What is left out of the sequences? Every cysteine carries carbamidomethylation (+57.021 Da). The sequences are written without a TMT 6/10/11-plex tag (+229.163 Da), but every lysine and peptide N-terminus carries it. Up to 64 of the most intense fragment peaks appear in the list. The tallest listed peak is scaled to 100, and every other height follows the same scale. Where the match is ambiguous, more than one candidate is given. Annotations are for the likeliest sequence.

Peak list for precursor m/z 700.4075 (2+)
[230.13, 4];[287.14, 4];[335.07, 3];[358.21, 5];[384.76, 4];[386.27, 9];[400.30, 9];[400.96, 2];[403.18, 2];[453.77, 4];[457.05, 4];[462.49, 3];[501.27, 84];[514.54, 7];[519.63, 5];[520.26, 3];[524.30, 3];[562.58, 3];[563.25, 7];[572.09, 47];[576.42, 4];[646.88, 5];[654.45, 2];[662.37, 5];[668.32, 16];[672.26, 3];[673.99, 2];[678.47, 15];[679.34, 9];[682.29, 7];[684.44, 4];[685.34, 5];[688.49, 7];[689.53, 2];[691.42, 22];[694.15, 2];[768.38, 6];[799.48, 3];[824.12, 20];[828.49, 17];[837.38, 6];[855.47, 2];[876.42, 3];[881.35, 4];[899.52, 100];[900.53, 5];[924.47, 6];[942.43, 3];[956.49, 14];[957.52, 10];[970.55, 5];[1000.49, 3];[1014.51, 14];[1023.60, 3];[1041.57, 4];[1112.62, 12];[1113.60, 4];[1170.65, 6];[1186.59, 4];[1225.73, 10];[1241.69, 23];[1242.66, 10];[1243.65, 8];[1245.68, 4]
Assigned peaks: y_8 = 828.49 | y_9 +A = 899.52 | y_10 +D = 1014.51 | b_1 +G = 287.14 | b_2 +V = 386.27 | b_3 +D = 501.27 | b_6 +APV = 768.38 | b_7 +S = 855.47 | b_8 +S = 942.43 | b_9 +V = 1041.57 | b_10 +A = 1112.62 | b_11 +L = 1225.73 | b_7-18 = 837.38 | b_8-18 = 924.47 | b_9-18 = 1023.60 | a_2 = 358.21 | precursor-18^2+ = 691.42 | y_9 13C = 900.53
Best candidate: GVDAPVSSVALR
Est. probability: 0.99
Formula: C58[13C]4H107N16[15N]O19
Precursor mass error: -2.1 ppm
Matched intensity: 50%
Species: Rattus norvegicus
Measured neutral mass: 1398.800 Da
Specificity: one end was not made by the enzyme

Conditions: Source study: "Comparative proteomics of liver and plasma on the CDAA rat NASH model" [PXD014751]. Taxon: Rattus norvegicus. Sample conditions: strain: Han Wistar (RjHan:WI); time: 12 weeks on diet; diet: CDAA and CSAA animals mixed in one TMT plex. The peptides result from digestion with trypsin. Instrument: Orbitrap Fusion Lumos (fragmentation by CID). The fragment scans are low resolution (about ±0.5 m/z).